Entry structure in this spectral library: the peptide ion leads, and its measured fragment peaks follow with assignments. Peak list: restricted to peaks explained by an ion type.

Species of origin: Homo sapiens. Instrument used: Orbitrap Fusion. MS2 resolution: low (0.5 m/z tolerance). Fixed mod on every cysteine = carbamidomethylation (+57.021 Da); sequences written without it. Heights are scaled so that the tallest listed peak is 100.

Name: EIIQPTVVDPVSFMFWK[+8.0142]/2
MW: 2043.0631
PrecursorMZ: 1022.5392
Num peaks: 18
159.03 32 immonium W
215.10 83 a2+
225.09 23 b2-H2O+
243.10 91 b2+
324.09 25 y2-NH3+
338.20 29 b3-H2O+
341.17 32 y2+
356.21 21 b3+
488.25 23 y3+
853.32 25 y6+
1049.48 100 y8+
1050.45 55 y8+ isotope
1164.51 47 y9+
1165.56 25 y9+ isotope
1263.54 39 y10+
1264.42 29 y10+ isotope
1560.69 75 y13+
1561.64 79 y13+ isotope
Assignment confidence: 99%